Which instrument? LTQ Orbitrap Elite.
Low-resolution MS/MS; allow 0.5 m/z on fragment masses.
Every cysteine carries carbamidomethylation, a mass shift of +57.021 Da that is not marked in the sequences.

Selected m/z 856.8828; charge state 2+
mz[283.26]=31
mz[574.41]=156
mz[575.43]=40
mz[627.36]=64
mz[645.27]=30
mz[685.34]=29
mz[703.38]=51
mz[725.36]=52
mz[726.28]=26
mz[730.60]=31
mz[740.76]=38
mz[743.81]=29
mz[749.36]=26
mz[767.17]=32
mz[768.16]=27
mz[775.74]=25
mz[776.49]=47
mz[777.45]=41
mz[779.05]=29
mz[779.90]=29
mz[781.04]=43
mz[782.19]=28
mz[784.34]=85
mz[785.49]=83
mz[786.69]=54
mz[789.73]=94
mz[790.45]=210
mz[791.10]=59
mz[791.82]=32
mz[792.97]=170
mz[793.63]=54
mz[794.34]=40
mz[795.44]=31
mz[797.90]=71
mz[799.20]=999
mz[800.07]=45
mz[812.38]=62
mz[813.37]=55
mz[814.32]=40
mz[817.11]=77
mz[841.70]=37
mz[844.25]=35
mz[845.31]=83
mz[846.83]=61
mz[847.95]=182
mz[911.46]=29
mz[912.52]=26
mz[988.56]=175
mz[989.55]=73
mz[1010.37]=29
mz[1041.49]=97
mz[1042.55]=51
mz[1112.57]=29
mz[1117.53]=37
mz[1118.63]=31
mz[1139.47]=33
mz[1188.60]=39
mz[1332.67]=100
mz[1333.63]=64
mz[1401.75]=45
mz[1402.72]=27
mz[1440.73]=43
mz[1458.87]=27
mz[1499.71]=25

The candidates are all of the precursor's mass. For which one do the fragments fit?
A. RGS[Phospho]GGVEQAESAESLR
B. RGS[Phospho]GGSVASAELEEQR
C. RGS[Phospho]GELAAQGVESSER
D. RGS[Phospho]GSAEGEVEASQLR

D, that is, RGS[Phospho]GSAEGEVEASQLR.

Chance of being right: 90%
Alternative assignments: RGSGS[Phospho]AEGEVEASQLR, probability 10%
Explained peaks (first sequence):
ion	m/z
y5	574.41
y6	703.38
y9	988.56
y10	1117.53
y11	1188.60
y13	1332.67
y14	1499.71
y15^2	779.05
b7	725.36
b9	911.46
b10	1010.37
b11	1139.47
y6-H2O	685.34
y7-H2O	784.34
y14-H3PO4	1401.75
y15-H3PO4	1458.87
b3-H3PO4	283.26
b7-H3PO4	627.36
b9-H3PO4	813.37
b11-H3PO4	1041.49
b12-H3PO4	1112.57
b15-H3PO4	1440.73
precursor-H2O^2	847.95
y5 13C	575.43
b7 13C	726.28
y9 13C	989.55
b11-H3PO4 13C	1042.55
y10 13C	1118.63
y13 13C	1333.63
y14-H3PO4 13C	1402.72